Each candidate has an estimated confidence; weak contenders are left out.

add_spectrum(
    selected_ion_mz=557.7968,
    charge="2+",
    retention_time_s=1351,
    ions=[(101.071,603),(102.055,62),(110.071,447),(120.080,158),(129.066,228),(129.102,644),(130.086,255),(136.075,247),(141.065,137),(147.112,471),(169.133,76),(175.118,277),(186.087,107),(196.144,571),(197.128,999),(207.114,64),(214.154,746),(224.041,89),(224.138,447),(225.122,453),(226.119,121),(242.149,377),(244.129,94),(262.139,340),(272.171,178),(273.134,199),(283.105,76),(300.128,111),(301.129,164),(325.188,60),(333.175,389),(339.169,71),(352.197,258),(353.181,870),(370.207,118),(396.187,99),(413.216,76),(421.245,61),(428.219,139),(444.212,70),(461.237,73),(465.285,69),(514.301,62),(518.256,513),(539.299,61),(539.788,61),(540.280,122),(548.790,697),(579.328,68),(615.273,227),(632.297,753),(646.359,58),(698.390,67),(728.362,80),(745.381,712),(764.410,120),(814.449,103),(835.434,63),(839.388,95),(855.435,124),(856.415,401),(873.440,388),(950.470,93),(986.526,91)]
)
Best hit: QLQLNGQADK (almost certain, 99%)
Chemical formula: C46H79N15O17
Precursor mass error: +1.1 ppm
Intensity explained: 68%
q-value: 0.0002
Stretches of unproven order: none
Annotation:
* 101.071 = a(1)+
* 129.102 = y(1)-H2O+
* 130.086 = y(1)-NH3+
* 147.112 = y(1)+
* 186.087 = internal GQ
* 214.154 = a(2)+
* 224.138 = b(2)-H2O+
* 225.122 = b(2)-NH3+
* 242.149 = b(2)+
* 244.129 = y(2)-H2O+
* 262.139 = y(2)+
* 300.128 = internal NGQ
* 333.175 = y(3)+
* 352.197 = b(3)-H2O+
* 353.181 = b(3)-NH3+
* 370.207 = b(3)+
* 413.216 = internal QLNG
* 428.219 = y(8)-H2O++
* 444.212 = y(4)-NH3+
* 461.237 = y(4)+
* 465.285 = b(4)-H2O+
* 518.256 = y(5)+
* 548.790 = p-H2O++
* 579.328 = b(5)-H2O+
* 615.273 = y(6)-NH3+
* 632.297 = y(6)+
* 745.381 = y(7)+
* 764.410 = b(7)-H2O+
* 835.434 = b(8)-H2O+
* 855.435 = y(8)-H2O+
* 856.415 = y(8)-NH3+
* 873.440 = y(8)+
* 950.470 = b(9)-H2O+
* 986.526 = y(9)+

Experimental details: Digestion: trypsin. Instrument used: Q Exactive HF.